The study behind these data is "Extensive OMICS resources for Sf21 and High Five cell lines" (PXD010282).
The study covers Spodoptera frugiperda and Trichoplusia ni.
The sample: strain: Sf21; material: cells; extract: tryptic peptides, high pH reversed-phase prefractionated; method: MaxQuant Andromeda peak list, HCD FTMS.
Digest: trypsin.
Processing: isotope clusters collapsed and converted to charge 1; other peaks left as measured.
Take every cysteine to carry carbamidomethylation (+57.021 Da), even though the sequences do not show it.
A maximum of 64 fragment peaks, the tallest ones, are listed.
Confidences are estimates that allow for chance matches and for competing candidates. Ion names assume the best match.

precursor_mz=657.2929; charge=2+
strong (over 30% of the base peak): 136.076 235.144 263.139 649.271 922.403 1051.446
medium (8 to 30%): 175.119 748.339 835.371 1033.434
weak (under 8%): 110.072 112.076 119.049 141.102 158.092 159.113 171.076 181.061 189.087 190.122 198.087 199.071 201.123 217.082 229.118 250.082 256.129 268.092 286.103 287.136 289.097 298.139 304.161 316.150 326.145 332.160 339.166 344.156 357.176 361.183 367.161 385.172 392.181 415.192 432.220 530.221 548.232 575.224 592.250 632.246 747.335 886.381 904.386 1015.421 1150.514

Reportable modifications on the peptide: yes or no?
No, nothing to report.

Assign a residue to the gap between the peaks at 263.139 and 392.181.
A gap of 129.042 fits glutamate (E), residue mass 129.043.

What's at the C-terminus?
Arginine (R).

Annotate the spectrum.
136.076 -> imm Y; 158.092 -> y1-NH3; 175.119 -> y1; 189.087 -> int ES-CO; 199.071 -> int ES-H2O; 201.123 -> int VE-CO; 217.082 -> int ES; 229.118 -> int VE; 235.144 -> a2; 263.139 -> b2; 287.136 -> y2-NH3; 289.097 -> int GCA; 298.139 -> int VES-H2O; 304.161 -> y2; 316.150 -> int VES; 344.156 -> y3-NH3; 361.183 -> y3; 392.181 -> b3; 415.192 -> y4-NH3; 432.220 -> y4; 548.232 -> b5-H2O; 575.224 -> y5-NH3; 592.250 -> y5; 632.246 -> y6-NH3; 649.271 -> y6; 748.339 -> y7; 835.371 -> y8; 904.386 -> y9-H2O; 922.403 -> y9; 1033.434 -> y10-H2O; 1051.446 -> y10; 1150.514 -> y11

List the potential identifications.
YVESSVGCAGER (prob. 0.99)

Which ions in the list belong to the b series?
b2 and b3.

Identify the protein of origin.
Probable ribonuclease ZC3H12D isoform X1 (LOC118271781, A0A9R0D860, Spodoptera frugiperda), residues 77 to 88.